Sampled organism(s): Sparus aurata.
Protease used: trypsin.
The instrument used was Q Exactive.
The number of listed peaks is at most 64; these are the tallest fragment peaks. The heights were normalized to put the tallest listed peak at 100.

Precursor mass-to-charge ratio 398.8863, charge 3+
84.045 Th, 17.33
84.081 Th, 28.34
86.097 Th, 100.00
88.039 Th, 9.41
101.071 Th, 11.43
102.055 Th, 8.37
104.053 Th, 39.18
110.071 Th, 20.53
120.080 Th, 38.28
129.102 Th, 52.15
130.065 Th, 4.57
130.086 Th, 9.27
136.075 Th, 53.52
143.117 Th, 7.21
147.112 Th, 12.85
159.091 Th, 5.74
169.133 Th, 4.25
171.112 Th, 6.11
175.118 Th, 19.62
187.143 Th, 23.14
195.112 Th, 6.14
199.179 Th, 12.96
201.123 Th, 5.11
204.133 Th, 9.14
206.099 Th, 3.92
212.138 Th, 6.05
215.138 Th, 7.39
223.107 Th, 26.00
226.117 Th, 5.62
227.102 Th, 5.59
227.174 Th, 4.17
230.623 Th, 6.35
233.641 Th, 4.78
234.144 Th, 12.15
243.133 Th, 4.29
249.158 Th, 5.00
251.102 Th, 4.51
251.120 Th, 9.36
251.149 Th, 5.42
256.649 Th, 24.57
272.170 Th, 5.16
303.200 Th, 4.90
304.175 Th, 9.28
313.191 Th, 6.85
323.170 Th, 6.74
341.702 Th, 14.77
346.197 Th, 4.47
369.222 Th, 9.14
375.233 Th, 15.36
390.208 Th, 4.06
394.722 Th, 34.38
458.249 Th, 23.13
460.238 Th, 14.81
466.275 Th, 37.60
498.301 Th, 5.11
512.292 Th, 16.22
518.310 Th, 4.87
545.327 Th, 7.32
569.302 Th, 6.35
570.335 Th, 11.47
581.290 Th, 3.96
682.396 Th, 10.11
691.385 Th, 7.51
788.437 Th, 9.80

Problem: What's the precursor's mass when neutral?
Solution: Neutral mass: 1193.637 Da; formula: (m/z − 1.00728) × 3.

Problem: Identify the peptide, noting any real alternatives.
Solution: MFKPPQPPPR
Match confidence: 0.99

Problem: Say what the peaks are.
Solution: 175.118 is y1; 272.170 is y2; 369.222 is y3; 466.275 is y4; 233.641 is y4(2+); 691.385 is y6; 346.197 is y6(2+); 788.437 is y7; 394.722 is y7(2+); 251.120 is a2; 323.170 is PPQ internal; 84.045 is imm(Q-NH3); 84.081 is imm(K-NH3); 101.071 is imm(Q); 104.053 is imm(M); 120.080 is imm(F)

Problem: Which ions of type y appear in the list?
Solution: y1, y2, y3, y4, y6 and y7.

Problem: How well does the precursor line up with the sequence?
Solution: Error in ppm: -0.7 (calculated m/z 398.8866).